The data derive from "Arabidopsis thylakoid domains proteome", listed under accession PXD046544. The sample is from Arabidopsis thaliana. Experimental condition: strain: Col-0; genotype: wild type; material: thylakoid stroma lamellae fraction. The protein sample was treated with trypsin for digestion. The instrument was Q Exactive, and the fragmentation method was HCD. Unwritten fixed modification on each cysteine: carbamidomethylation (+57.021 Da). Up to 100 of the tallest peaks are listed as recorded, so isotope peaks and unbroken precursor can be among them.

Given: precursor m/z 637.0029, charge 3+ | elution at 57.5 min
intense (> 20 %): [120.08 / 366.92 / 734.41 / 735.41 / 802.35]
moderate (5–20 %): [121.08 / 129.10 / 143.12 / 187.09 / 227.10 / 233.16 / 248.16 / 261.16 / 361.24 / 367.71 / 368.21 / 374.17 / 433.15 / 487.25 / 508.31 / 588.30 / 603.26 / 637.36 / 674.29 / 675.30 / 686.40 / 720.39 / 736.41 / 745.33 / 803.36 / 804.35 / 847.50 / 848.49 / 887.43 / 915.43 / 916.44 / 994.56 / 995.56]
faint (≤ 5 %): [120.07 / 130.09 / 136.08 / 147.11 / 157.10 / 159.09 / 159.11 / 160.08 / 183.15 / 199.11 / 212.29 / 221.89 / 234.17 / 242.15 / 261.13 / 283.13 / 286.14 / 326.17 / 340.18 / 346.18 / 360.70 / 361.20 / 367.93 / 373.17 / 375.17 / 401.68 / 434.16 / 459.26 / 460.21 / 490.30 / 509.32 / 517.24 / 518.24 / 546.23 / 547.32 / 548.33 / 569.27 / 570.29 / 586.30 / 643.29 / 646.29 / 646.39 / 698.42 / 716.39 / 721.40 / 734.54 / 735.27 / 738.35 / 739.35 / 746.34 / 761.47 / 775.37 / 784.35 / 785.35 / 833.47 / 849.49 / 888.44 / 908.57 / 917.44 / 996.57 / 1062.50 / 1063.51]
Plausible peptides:
  (+27.99)-WAM(+15.99)LGAAGIFIPEFLTK - medium, 65%
  (+27.99)-W(+15.99)AMLGAAGIFIPEFLTK - very low, 25%
Positional isomers that this scan does not fully resolve.
Assignments (best match): 147.11 y1 | 248.16 y2 | 361.24 y3 | 508.31 y4 | 734.41 y6 | 367.71 y6^2 | 847.50 y7 | 994.56 y8 | 433.15 b3 | 546.23 b4 | 603.26 b5 | 674.29 b6 | 745.33 b7 | 802.35 b8 | 915.43 b9 | 1062.50 b10 | 129.10 y1-H2O | 130.09 y1-NH3 | 490.30 y4-H2O | 716.39 y6-H2O | 738.35 b8-CH4SO | 187.09 a1 | 518.24 a4 | 199.11 internal PE-CO | 227.10 internal PE | 233.16 internal IF-CO | 242.15 internal LGA | 261.13 internal M(+15.99)L | 261.16 internal IF | 340.18 internal IPE | 374.17 internal PEF | 487.25 internal FIPE | 588.30 internal PEFLT | 120.08 imm. F | 159.09 imm. W | 121.08 imm. F+i | 234.17 internal IF-CO+i | 368.21 y6^2+i | 375.17 internal PEF+i | 434.16 b3+i | 509.32 y4+i | 675.30 b6+i | 735.41 y6+i | 736.41 y6+2i | 739.35 b8-CH4SO+i | 746.34 b7+i | 803.36 b8+i | 916.44 b9+i | 917.44 b9+2i | 995.56 y8+i | 996.57 y8+2i